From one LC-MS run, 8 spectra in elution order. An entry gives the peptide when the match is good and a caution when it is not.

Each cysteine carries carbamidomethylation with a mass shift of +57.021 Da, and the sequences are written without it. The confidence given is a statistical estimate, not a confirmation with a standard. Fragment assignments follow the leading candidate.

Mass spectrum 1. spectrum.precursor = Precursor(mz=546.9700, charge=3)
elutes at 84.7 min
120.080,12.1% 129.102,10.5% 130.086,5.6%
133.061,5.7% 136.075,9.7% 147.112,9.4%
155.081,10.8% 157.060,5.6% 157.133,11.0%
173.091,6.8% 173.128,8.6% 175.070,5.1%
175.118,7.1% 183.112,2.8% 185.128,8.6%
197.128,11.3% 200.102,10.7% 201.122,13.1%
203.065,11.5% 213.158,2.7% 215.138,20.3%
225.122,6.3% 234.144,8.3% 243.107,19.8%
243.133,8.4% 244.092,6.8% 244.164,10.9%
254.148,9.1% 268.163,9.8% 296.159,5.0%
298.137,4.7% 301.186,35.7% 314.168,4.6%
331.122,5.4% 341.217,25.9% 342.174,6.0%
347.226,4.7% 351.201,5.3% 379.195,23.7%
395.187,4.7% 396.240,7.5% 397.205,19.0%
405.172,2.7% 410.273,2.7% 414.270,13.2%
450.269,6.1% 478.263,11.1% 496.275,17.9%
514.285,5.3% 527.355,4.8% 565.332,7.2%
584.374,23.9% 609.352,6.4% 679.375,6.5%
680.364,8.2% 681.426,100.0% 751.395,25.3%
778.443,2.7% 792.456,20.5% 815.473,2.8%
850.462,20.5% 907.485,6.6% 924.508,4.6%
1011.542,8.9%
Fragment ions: [(129.102, "y1-H2O"), (130.086, "y1-NH3"), (147.112, "y1"), (155.081, "PG internal"), (157.133, "LA-CO internal"), (173.091, "AT internal"), (173.128, "TV-CO internal"), (175.070, "SD-CO internal"), (183.112, "TV-H2O internal"), (185.128, "LA internal"), (201.122, "TV internal"), (203.065, "SD internal"), (213.158, "VL internal"), (215.138, "a2"), (225.122, "b2-H2O"), (243.133, "b2"), (244.092, "DQ internal"), (244.164, "y2"), (268.163, "PGL internal"), (296.159, "b3-H2O"), (301.186, "y3"), (314.168, "b3"), (331.122, "SDQ internal"), (341.217, "y7++"), (397.205, "b4-H2O"), (414.270, "y4"), (496.275, "b5-H2O"), (514.285, "b5"), (527.355, "y5"), (584.374, "y6"), (609.352, "b6-H2O"), (681.426, "y7"), (792.456, "y8-NH3"), (907.485, "y9-NH3"), (924.508, "y9"), (1011.542, "y10")]
Rank 1: ELATVLSDQPGLLGPK picked at isotope +1, probability 90%
Monoisotopic mass: 1636.9036 Da

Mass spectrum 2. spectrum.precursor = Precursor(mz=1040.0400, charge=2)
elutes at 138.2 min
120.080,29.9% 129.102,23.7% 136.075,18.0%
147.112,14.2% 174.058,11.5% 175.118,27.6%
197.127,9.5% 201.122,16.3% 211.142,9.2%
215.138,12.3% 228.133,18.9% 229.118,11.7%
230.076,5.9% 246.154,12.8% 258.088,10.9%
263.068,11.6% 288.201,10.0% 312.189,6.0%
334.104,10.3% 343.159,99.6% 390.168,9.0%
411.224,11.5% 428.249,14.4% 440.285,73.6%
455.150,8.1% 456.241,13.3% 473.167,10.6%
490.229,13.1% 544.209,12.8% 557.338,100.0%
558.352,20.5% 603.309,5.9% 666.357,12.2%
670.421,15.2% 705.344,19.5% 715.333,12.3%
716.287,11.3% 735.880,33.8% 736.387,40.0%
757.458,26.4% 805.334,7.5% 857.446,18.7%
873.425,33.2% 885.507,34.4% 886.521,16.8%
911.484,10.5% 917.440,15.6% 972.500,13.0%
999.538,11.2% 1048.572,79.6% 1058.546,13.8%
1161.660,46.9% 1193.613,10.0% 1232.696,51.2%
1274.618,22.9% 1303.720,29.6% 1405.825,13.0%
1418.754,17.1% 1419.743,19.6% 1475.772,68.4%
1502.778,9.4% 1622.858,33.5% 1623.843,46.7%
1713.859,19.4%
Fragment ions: [(120.080, "F immonium"), (136.075, "Y immonium"), (175.118, "y1"), (197.127, "TL-H2O internal"), (201.122, "SL internal"), (211.142, "LP internal"), (215.138, "TL internal"), (228.133, "b2"), (229.118, "DL internal"), (230.076, "ND internal"), (246.154, "y2"), (312.189, "LPT internal"), (343.159, "b3"), (428.249, "a4"), (456.241, "b4"), (490.229, "NDLF internal"), (557.338, "y5"), (603.309, "b5"), (670.421, "y6"), (757.458, "y7"), (885.507, "y8"), (917.440, "b9"), (1048.572, "y9"), (1161.660, "y10"), (1232.696, "y11"), (1303.720, "y12"), (1418.754, "y13"), (1475.772, "y14"), (1622.858, "y15")]
Rank 1: LNDLFGDAALYQSLPTLAR picked at isotope +1, probability 90%
Monoisotopic mass: 2077.0844 Da

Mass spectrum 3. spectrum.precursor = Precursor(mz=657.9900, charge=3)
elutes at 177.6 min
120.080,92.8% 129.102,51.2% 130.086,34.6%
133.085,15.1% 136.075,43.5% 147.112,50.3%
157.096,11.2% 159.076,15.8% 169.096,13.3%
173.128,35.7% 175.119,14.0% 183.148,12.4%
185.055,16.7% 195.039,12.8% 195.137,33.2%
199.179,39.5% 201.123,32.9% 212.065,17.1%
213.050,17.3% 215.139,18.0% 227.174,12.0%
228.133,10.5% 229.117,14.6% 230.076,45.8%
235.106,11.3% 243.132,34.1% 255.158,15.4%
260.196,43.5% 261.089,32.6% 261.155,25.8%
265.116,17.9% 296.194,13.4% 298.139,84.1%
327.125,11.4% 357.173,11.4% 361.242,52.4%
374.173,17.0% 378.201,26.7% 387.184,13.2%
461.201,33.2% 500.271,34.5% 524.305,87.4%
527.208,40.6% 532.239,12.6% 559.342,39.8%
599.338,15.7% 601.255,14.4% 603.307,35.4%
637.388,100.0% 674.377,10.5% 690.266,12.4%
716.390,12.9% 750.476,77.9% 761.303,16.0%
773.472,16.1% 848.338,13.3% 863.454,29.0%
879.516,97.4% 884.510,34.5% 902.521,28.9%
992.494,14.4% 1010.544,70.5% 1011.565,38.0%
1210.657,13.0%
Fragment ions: [(129.102, "y1-H2O"), (130.086, "y1-NH3"), (136.075, "Y immonium"), (147.112, "y1"), (159.076, "AS internal"), (169.096, "PA internal"), (173.128, "SL-CO internal"), (199.179, "IL-CO internal"), (201.123, "SL internal"), (212.065, "b2-H2O"), (213.050, "b2-NH3"), (215.139, "TL internal"), (227.174, "IL internal"), (230.076, "b2"), (235.106, "YA internal"), (243.132, "EI internal"), (260.196, "y2"), (261.089, "ME internal"), (265.116, "YT internal"), (298.139, "PAE internal"), (327.125, "b3"), (361.242, "y3"), (374.173, "LME internal"), (378.201, "LYT internal"), (461.201, "PAEY internal"), (524.305, "y4"), (527.208, "b5"), (532.239, "PAEYA internal"), (637.388, "y5"), (690.266, "b6"), (750.476, "y6"), (761.303, "b7"), (848.338, "b8"), (879.516, "y7"), (1010.544, "y8"), (1210.657, "y10")]
Rank 1: DNPAEYASLMEILYTLK picked at isotope +1, probability 90%
Monoisotopic mass: 1969.9707 Da

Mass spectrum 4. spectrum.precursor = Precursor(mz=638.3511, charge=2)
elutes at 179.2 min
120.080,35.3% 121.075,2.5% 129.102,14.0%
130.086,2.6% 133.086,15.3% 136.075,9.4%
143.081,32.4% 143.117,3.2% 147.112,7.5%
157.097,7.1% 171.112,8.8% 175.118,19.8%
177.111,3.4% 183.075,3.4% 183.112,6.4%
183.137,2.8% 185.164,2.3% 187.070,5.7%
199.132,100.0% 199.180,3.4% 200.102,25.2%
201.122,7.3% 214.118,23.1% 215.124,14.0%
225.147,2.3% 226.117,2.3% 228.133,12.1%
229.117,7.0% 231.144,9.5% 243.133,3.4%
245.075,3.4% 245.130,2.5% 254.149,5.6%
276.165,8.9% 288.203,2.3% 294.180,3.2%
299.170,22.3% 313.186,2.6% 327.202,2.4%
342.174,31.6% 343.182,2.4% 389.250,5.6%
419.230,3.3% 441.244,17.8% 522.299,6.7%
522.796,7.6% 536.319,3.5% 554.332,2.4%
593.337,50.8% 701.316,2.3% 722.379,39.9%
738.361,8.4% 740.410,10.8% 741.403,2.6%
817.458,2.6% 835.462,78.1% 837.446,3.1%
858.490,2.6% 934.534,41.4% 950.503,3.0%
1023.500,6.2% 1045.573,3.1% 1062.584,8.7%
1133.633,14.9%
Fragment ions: [(120.080, "F immonium"), (143.081, "b1"), (175.118, "y1"), (187.070, "EG internal"), (200.102, "AQ internal"), (214.118, "b2"), (228.133, "QV internal"), (243.133, "LE internal"), (276.165, "y2"), (299.170, "AQV internal"), (342.174, "b3"), (389.250, "y3"), (419.230, "GFIT internal"), (441.244, "b4"), (522.796, "y9-H2O++"), (536.319, "y4"), (554.332, "b5"), (593.337, "y5"), (722.379, "y6"), (817.458, "y7-H2O"), (835.462, "y7"), (934.534, "y8"), (1045.573, "y9-NH3"), (1062.584, "y9"), (1133.633, "y10")]
Rank 1: [+43.0058]-VAQVLEGFITR, probability 99%
Monoisotopic mass: 1274.6983 Da

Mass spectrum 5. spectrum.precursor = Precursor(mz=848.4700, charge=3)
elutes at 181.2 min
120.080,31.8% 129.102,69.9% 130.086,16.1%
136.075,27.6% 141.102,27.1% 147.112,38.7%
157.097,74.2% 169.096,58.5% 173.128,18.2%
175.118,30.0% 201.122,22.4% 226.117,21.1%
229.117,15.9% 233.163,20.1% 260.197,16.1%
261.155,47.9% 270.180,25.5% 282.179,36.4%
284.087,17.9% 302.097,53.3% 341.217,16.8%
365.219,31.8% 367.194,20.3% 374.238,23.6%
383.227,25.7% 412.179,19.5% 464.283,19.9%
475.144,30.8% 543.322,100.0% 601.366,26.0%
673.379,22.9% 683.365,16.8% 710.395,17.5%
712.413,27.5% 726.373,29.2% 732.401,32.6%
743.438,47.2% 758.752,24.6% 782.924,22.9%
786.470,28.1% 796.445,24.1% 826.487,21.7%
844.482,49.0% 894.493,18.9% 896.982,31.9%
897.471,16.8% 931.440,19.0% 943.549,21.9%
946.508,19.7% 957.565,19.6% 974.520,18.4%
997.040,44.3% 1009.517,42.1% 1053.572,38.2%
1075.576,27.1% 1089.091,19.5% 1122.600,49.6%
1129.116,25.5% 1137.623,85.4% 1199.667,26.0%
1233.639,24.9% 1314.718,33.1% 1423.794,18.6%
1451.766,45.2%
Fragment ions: [(129.102, "a1"), (141.102, "PA-CO internal"), (157.097, "b1"), (169.096, "PA internal"), (173.128, "TV-CO internal"), (175.118, "y1"), (201.122, "TV internal"), (229.117, "LD internal"), (270.180, "b2"), (282.179, "LPA internal"), (383.227, "PALT internal"), (543.322, "y5"), (726.373, "y13++"), (743.438, "y7"), (758.752, "y21+++"), (782.924, "y14++"), (796.445, "y22+++"), (826.487, "y8-H2O"), (844.482, "y8"), (896.982, "y16++"), (946.508, "y17++"), (957.565, "y9"), (997.040, "y18++"), (1053.572, "y19++"), (1089.091, "y20++"), (1129.116, "y21-NH3++"), (1137.623, "y21++"), (1199.667, "y11"), (1314.718, "y12"), (1451.766, "y13")]
Rank 1: [+43.0058]-LLPALTVLDIHDNQLTSLPSAIR, probability 99%
Monoisotopic mass: 2542.4119 Da

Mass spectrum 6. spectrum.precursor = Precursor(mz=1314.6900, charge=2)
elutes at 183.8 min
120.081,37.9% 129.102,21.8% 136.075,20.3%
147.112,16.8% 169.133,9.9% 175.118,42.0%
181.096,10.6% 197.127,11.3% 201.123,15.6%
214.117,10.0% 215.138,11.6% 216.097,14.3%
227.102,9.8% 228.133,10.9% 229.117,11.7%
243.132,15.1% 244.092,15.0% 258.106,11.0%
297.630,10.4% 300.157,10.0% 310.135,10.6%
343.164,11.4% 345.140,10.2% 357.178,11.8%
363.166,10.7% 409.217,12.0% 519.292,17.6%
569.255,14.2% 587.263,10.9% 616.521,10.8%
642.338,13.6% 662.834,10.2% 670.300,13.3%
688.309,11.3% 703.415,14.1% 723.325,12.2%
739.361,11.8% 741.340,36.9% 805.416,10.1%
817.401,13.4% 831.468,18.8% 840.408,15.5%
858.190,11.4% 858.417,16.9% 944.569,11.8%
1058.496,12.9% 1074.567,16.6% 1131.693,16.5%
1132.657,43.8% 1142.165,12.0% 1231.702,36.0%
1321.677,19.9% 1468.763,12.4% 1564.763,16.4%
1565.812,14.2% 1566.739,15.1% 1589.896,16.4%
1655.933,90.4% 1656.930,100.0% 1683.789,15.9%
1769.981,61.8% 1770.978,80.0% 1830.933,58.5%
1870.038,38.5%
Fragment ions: [(129.102, "y1-H2O"), (147.112, "y1"), (215.138, "a2"), (243.132, "b2"), (345.140, "SQE internal"), (519.292, "y4"), (569.255, "b5-H2O"), (587.263, "b5"), (670.300, "b6-H2O"), (688.309, "b6"), (703.415, "y6"), (741.340, "b7-H2O"), (831.468, "y7"), (840.408, "b8-H2O"), (858.417, "b8"), (944.569, "y8"), (1231.702, "y11"), (1566.739, "b15-NH3"), (1655.933, "y15"), (1656.930, "y15 13C"), (1770.978, "y16"), (1870.038, "y17")]
Rank 1: EISQETAVN[+0.9840]PVDIVSTLQALQMLK, probability 90% or EISQETAVNPVDIVSTLQALQMLK picked at isotope +1, probability 5%
Monoisotopic mass: 2627.3728 Da

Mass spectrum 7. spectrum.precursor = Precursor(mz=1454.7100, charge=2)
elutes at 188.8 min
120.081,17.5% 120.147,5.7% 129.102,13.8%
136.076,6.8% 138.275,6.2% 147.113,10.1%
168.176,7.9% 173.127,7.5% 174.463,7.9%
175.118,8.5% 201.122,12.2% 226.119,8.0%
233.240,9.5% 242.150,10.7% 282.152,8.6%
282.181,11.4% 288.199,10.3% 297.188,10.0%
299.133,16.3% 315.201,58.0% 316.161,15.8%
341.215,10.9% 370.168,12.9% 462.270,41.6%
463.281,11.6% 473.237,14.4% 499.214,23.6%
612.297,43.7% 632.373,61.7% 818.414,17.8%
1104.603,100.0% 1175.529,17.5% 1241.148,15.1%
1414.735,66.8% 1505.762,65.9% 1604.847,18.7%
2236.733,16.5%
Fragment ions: [(120.081, "F immonium"), (129.102, "y1-H2O"), (136.076, "Y immonium"), (147.113, "y1"), (201.122, "y2-NH3"), (226.119, "QP internal"), (297.188, "y3-H2O"), (299.133, "PSN internal"), (315.201, "y3"), (316.161, "FPA internal"), (370.168, "PSNA internal"), (462.270, "y4"), (473.237, "PFLD internal"), (499.214, "PSNAE internal"), (612.297, "PSNAEL internal"), (632.373, "y6"), (1104.603, "y10"), (1175.529, "b10"), (1505.762, "y13"), (1604.847, "y14")]
Rank 1: YDVPSNAELWQVSWQPFLDGIFPAK picked at isotope +1, probability 75% or YDVPSNAELWQ[+0.9840]VSWQPFLDGIFPAK, probability 15%

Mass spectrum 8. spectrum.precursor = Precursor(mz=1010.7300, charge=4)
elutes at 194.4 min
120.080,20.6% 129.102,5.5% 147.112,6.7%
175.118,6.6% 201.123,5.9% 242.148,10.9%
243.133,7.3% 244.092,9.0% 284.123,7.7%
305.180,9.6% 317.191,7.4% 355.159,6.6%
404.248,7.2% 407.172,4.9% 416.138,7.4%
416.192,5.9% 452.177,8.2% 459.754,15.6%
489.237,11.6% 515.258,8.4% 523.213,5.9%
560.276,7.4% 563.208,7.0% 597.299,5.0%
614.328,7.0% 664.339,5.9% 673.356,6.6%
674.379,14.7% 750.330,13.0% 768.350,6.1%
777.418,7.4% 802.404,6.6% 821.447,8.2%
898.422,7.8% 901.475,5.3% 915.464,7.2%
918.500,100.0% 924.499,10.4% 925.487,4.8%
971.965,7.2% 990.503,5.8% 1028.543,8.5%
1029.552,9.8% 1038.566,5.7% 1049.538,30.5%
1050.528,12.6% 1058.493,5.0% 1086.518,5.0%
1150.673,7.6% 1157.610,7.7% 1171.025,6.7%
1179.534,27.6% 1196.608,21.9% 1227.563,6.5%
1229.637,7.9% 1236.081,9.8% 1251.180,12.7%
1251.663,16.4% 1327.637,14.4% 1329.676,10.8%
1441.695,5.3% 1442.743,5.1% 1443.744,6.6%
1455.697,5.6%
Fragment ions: [(120.080, "F immonium"), (129.102, "y1-H2O"), (147.112, "y1"), (201.123, "y2-NH3"), (242.148, "LQ internal"), (244.092, "DQ internal"), (284.123, "b3"), (305.180, "y3"), (355.159, "PQE internal"), (404.248, "y4"), (407.172, "QMF internal"), (416.138, "GDQD internal"), (416.192, "PFGN internal"), (452.177, "b5-H2O"), (459.754, "y9++"), (515.258, "PFGNV internal"), (523.213, "b6-H2O"), (614.328, "PFGNVV internal"), (674.379, "y7"), (750.330, "b8-H2O"), (768.350, "b8"), (821.447, "y8"), (898.422, "b16++"), (901.475, "y9-NH3"), (918.500, "y9"), (971.965, "b17++"), (1049.538, "y10"), (1171.025, "b21-NH3++"), (1179.534, "b21++"), (1196.608, "y11"), (1227.563, "b22-NH3++"), (1236.081, "b22++"), (1327.637, "y12"), (1441.695, "b13"), (1455.697, "y13")]
Rank 1: EGPEGANLFIYHLPQEFGDQDLLQMFMPFGNVVSAK picked at isotope +1, probability 60% or EGPEGANLFIYHLPQEFGDQ[+0.9840]DLLQMFMPFGNVVSAK, probability 15% or EGPEGANLFIYHLPQEFGDQDLLQ[+0.9840]MFMPFGNVVSAK, probability 15%

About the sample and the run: Taxonomy: Homo sapiens. Cleavage enzyme: trypsin. MS2 fragmentation method: HCD.